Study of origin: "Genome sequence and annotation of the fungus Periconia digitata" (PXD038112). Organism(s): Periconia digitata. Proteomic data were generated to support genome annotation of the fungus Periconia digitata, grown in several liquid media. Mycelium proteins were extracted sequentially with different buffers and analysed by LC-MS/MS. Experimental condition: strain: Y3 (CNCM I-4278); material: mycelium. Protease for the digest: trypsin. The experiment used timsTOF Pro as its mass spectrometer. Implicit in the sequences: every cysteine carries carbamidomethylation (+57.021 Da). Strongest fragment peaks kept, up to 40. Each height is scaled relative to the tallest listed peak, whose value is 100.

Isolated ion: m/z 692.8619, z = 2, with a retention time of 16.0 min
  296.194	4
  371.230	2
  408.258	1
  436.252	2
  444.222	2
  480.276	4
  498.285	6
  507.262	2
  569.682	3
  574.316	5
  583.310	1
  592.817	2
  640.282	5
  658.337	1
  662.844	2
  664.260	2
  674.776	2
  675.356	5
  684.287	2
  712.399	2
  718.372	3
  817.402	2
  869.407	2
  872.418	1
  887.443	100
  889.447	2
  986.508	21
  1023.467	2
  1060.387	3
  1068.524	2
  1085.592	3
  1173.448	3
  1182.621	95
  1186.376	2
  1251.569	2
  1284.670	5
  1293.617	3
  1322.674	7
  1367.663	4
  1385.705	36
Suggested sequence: TTPVVPDTPTQTK (99%)
Modifications: none
Mass error: -11.1 ppm
Bonds covered: 6 of 12
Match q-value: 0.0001
Order not fixed by the main ion series: P6-D7, P9-K13
What each peak is:
  296.194	4 = PVV internal
  371.230	2 = none
  408.258	1 = none
  436.252	2 = none
  444.222	2 = y8^2+
  480.276	4 = b5-18
  498.285	6 = b5
  507.262	2 = none
  569.682	3 = none
  574.316	5 = y5
  583.310	1 = y11-17^2+
  592.817	2 = none
  640.282	5 = none
  658.337	1 = y6-17
  662.844	2 = none
  664.260	2 = none
  674.776	2 = none
  675.356	5 = y6
  684.287	2 = none
  712.399	2 = none
  718.372	3 = none
  817.402	2 = none
  869.407	2 = none
  872.418	1 = none
  887.443	100 = y8
  889.447	2 = none
  986.508	21 = y9
  1023.467	2 = none
  1060.387	3 = none
  1068.524	2 = none
  1085.592	3 = y10
  1173.448	3 = none
  1182.621	95 = y11
  1186.376	2 = none
  1251.569	2 = none
  1284.670	5 = none
  1293.617	3 = none
  1322.674	7 = none
  1367.663	4 = none
  1385.705	36 = none